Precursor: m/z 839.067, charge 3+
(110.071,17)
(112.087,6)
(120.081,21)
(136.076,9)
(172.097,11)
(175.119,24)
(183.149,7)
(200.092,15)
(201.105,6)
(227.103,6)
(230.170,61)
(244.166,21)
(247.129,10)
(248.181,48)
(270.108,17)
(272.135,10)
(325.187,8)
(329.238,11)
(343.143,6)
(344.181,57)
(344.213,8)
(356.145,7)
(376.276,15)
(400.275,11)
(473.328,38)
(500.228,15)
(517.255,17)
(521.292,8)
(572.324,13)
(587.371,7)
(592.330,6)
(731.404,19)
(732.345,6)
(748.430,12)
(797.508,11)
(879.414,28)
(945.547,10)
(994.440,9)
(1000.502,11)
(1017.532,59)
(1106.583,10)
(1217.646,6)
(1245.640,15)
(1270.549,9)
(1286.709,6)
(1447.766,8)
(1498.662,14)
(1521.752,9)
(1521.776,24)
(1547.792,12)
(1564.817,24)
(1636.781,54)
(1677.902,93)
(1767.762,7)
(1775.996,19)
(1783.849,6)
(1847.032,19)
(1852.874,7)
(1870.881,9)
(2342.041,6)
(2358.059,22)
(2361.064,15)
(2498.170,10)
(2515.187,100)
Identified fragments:
mz,ion
112.087,Imm-R-NH3
120.081,Imm-F
175.119,y1
230.170,cleaved tag
270.108,PGD internal
272.135,y2-NH3
343.143,PMN internal
500.228,y4-NH3
517.255,y4
521.292,b3
592.330,b4
731.404,b5-NH3
732.345,y6
748.430,b5
879.414,y7
994.440,y8
1000.502,b8-NH3
1017.532,b8
1217.646,a10
1245.640,b10
1270.549,y10
1498.662,y12
1521.752,b12
1636.781,b13
1767.762,y15
1783.849,b14
1852.874,b15-H2O
1870.881,b15
2515.187,precursor
Sequence: (tmt)-SGFARPGDVEFEDFSQPMNR
Reliability: 0.99
Modifications: a TMT 6/10/11-plex tag on the N-terminus
Molecular formula: C107[13C]4H164N29[15N]O35S
Monoisotopic mass: 2514.1801 Da
Intensity explained: 48%
Backbone bonds with an ion: 11 of 19
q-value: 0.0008
Species: Homo sapiens
Measured neutral mass: 2514.179 Da
Order not shown by the fragments: S1-F3, P6-D8, V9-E10, F11-E12, P17-N19

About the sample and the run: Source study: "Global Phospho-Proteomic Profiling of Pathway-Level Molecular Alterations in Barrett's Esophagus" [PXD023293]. This sample is of Homo sapiens origin. Conditions of this sample: material: esophageal biopsy; multiplexed: Barrett's esophagus, paired adjacent normal and non-Barrett's control biopsies. The protein sample was treated with trypsin for digestion. The mass spectrometer used for acquisition was Q Exactive HF-X. The peak lists were processed by MaxQuant, which moves fragments of known charge to their 1+ m/z.